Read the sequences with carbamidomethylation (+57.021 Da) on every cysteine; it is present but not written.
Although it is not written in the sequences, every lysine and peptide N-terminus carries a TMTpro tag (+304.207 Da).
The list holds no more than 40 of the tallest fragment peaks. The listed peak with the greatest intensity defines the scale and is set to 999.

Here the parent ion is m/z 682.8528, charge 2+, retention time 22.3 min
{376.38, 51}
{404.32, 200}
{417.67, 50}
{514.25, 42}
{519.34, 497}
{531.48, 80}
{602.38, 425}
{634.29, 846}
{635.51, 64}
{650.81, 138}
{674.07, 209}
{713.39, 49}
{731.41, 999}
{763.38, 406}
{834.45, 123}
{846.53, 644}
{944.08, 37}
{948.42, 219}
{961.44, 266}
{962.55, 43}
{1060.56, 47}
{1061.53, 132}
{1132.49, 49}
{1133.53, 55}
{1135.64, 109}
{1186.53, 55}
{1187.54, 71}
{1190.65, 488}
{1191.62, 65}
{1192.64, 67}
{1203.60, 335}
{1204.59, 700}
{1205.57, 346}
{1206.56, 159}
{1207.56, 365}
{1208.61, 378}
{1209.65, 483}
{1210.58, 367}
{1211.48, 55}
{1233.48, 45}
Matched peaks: a1 at 376.38, b1 at 404.32, y4-NH3 at 514.25, b2 at 519.34, y4 at 531.48, y5 at 602.38, b3 at 634.29, parent-H2O++ at 674.07, y6-H2O at 713.39, y6 at 731.41, b4 at 763.38, b5 at 834.45, y7 at 846.53, b6 at 948.42, y8 at 961.44, y8 13C at 962.55, b7 at 1061.53, b8 at 1190.65, b8 13C at 1191.62
Putative IDs:
  VDDEANLER, 99%
Calculated mass: 1363.6904 Da; Precursor mass error: +0.5 ppm; Explained intensity: 59%; From protein: All-trans-retinol dehydrogenase [NAD(+)] ADH4 (Adh4, Q9QYY9); Location: 165-173; Protein's organism: Mus musculus; Order taken from the database: none

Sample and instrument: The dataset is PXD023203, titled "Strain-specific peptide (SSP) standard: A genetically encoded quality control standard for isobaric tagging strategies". Organism(s): Mus musculus. Experimental condition: material: liver; mixed channels: liver from 8 mouse strains (129S1/SvImJ, A/J, C57BL/6J, CAST/EiJ, NOD/ShiLtJ, NZO/HlLtJ, PWK/PhJ, WSB/EiJ). Digest: trypsin. Instrument used: Orbitrap Eclipse. Fragmentation used: CID. Fragment masses are of low resolution, good to about 0.5 m/z.